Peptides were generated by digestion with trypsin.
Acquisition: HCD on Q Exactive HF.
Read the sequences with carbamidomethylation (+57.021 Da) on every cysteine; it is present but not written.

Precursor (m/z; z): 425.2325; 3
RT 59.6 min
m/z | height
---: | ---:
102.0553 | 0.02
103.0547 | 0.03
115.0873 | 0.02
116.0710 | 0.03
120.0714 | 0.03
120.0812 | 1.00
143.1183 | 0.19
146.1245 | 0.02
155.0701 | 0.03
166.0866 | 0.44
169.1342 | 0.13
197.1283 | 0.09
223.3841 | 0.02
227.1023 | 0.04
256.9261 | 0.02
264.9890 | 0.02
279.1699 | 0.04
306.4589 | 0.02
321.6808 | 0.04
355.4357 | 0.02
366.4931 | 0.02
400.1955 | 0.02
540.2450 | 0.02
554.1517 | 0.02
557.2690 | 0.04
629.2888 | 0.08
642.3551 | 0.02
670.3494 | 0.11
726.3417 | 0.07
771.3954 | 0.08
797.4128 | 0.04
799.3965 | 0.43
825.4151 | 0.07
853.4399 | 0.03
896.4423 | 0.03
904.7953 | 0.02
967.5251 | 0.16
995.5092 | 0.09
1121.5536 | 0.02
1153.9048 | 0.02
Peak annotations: 166.0866 y1, 279.1699 y2, 557.2690 b5, 670.3494 b6, 799.3965 b7, 400.1955 b7(2+), 896.4423 b8, 995.5092 b9, 540.2450 b5-NH3, 143.1183 a2, 642.3551 a6, 771.3954 a7, 169.1342 int. PV-CO, 197.1283 int. PV, 227.1023 int. EP, 102.0553 imm(E), 120.0812 imm(F)
Likeliest peptide: GIDRDLEPVLF 99%
Modified residues: none
Formula: C58H92N14O18
Share of listed intensity explained: 77%
Backbone bonds with an ion: 6 of 10
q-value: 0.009
Precursor neutral mass: 1272.676 Da